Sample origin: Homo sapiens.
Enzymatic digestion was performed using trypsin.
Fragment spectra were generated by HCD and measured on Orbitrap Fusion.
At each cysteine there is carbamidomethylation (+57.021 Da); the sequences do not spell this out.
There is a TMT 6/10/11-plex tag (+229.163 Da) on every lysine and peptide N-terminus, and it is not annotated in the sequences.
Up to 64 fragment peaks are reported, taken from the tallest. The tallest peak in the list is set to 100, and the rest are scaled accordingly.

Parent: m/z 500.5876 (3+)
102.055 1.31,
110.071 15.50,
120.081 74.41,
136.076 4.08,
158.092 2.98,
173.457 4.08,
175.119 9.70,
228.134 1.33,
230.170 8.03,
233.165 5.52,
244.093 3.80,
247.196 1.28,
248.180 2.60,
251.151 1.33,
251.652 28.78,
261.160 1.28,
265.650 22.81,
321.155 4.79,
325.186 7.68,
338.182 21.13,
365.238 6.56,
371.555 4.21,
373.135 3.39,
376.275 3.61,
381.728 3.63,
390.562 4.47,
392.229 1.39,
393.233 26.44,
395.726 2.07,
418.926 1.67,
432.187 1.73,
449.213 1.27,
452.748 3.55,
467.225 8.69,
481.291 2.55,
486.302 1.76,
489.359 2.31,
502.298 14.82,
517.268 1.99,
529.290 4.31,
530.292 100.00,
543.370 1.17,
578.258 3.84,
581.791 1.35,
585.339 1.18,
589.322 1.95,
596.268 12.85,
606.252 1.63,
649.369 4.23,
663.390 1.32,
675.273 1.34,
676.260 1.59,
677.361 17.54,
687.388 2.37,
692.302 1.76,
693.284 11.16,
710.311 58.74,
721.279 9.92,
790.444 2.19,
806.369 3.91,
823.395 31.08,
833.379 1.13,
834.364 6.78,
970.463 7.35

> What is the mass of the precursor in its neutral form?
1498.741 Da, where the mass equals 3 times (m/z − 1.00728).

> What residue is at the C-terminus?
R = arginine.

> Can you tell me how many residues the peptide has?
Residues: 9.

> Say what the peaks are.
175.12	y1 +R
338.18	y2 +Y
467.23	y3 +E
596.27	y4 +E
710.31	y5 +N
823.40	y6 +L
970.46	y7 +F
393.23	b1 +Y
530.29	b2 +H
265.65	b2^2
677.36	b3 +F
790.44	b4 +L
395.73	b4^2
452.75	b5^2 +N
517.27	b6^2 +E
581.79	b7^2 +E
158.09	y1-NH3
321.16	y2-NH3
449.21	y3-H2O
578.26	y4-H2O
692.30	y5-H2O
693.28	y5-NH3
806.37	y6-NH3
365.24	a1
502.30	a2
649.37	a3
228.13	int. LN
233.17	int. FL-CO
244.09	int. NE
261.16	int. FL
373.14	int. NEE
102.06	immonium E
110.07	immonium H
120.08	immonium F
136.08	immonium Y
230.17	tag ion

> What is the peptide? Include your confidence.
YHFLNEEYR (very strong)

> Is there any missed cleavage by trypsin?
There are none.

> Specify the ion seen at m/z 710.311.
The signal at m/z 710.311 is annotated y5: the last 5 residues (NEEYR), charge 1+.

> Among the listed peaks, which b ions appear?
b1, b2, b3, b4, b5, b6 and b7.

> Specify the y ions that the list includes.
y1, y2, y3, y4, y5, y6 and y7.